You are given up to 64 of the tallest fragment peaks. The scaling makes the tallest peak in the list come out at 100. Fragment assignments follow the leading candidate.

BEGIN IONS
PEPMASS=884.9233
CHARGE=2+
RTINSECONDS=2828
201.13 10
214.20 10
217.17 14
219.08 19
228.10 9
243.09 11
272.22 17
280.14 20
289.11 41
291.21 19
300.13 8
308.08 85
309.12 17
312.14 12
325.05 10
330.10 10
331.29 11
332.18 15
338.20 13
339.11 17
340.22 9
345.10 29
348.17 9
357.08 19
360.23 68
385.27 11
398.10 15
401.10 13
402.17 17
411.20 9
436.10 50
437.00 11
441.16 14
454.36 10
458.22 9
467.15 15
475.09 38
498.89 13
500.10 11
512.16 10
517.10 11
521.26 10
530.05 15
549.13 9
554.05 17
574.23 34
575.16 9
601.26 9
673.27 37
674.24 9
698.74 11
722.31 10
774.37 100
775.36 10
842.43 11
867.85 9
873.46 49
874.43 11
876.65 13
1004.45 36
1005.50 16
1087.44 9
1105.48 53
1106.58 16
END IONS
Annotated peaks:
  280.14 a2
  289.11 y2
  308.08 b2
  360.23 y3
  436.10 b3
  437.00 b3+i
  475.09 y4
  521.26 a4
  549.13 b4
  574.23 y5
  575.16 y5+i
  673.27 y6
  674.24 y6+i
  774.37 y7
  775.36 y7+i
  873.46 y8
  874.43 y8+i
  1004.45 y9
  1005.50 y9+i
  1105.48 y10
  1106.58 y10+i
Rank 1: FC[Carbamidomethyl]QLDTMVTVVDANR, firm
Elemental formula: C74H121N21O25S2 | Matched intensity: 57% | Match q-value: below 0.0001 | From protein: Zinc chaperone YciC (yciC, P94400) | Position in protein: 126-140 | Organism: Bacillus subtilis | Precursor neutral mass: 1767.832 Da

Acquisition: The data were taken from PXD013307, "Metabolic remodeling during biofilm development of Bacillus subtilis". Taxon: Bacillus subtilis subsp. subtilis NCIB 3610 = ATCC 6051 = DSM 10. The sample: strain: NCIB 3610; material: pellicle biofilm cells; time: 28 h. Proteins were proteolysed with trypsin. These are HCD spectra. Fragments were measured at unit resolution, so match them within 0.5 m/z.